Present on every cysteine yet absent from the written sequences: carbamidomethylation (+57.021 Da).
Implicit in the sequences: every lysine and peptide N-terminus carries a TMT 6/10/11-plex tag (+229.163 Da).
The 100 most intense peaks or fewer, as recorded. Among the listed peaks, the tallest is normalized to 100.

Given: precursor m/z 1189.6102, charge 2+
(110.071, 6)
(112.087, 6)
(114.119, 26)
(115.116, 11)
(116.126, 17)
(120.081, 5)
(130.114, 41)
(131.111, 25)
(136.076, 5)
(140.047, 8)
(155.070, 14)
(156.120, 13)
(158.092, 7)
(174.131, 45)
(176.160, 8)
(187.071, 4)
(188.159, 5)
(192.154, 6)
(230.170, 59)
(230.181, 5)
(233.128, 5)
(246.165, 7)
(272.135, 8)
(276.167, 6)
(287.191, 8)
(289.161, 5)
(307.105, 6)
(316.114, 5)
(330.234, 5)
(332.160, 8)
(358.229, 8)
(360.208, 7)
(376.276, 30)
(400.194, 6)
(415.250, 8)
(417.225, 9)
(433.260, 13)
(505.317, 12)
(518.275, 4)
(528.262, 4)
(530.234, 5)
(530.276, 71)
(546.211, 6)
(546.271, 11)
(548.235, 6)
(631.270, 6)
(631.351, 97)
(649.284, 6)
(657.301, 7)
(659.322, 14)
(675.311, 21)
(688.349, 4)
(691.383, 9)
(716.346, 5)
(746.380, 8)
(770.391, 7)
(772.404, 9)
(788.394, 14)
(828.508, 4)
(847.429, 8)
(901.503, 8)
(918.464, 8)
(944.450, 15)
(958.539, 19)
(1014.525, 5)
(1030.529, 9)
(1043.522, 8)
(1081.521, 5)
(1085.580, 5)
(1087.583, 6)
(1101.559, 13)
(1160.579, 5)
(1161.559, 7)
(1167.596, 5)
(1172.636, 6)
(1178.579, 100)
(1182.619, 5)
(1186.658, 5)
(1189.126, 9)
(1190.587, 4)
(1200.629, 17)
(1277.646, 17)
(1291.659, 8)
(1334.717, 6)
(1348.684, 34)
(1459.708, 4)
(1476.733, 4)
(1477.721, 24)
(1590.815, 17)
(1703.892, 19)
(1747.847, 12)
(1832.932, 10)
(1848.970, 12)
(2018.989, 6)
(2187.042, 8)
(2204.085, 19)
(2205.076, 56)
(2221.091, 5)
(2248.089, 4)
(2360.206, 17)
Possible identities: unknown

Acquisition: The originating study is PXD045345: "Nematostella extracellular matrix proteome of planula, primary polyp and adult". Organism: Nematostella vectensis. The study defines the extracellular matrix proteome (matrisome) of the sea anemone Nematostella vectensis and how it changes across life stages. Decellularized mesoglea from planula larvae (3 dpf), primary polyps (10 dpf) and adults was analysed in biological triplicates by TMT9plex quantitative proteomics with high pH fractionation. The sample: material: decellularized mesoglea (extracellular matrix). Enzyme: trypsin. The instrument was Q Exactive.